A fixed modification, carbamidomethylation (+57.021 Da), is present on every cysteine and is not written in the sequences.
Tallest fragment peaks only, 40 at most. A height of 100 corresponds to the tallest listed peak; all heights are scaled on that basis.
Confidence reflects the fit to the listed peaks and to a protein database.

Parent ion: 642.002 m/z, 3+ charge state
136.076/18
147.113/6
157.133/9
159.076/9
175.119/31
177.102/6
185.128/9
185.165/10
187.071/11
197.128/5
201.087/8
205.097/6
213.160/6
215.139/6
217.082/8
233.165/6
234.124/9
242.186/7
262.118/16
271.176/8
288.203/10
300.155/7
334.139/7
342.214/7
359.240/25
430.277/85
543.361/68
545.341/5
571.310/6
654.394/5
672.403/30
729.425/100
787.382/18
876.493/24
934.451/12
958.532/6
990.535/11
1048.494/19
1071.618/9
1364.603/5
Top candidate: LKAEESEFNFGEIAALR (secure, 99%)
Mods: none
Chemical formula: C86H134N22O28
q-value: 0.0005
Stretches of unproven order: L1-K2, A3-E5, S6-E7
Marked peaks: 157.133 = internal IA-CO; 159.076 = internal GE-CO; 175.119 = y_1; 177.102 = internal FG-CO; 185.128 = internal IA; 187.071 = internal GE; 201.087 = internal AE; 205.097 = internal FG; 217.082 = internal ES; 234.124 = internal FN-CO; 242.186 = b_2; 262.118 = internal FN; 271.176 = y_2-NH3; 288.203 = y_2; 300.155 = internal GEI; 334.139 = internal FGE; 342.214 = y_3-NH3; 359.240 = y_3; 430.277 = y_4; 543.361 = y_5; 571.310 = b_5; 654.394 = y_6-H2O; 672.403 = y_6; 729.425 = y_7; 787.382 = b_7; 876.493 = y_8; 934.451 = b_8; 990.535 = y_9; 1048.494 = b_9; 1364.603 = b_12-NH3

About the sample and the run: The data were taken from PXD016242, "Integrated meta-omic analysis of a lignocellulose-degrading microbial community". The sample: organism: SEM1b microbial consortium (Ruminiclostridium thermocellum, Coprothermobacter proteolyticus, Methanothermobacter thermautotrophicus and others); material: cells from culture; medium: spruce cellulose medium; time: 13 h. Enzyme used for proteolysis: trypsin. Fragment spectra were generated by HCD and measured on Q Exactive.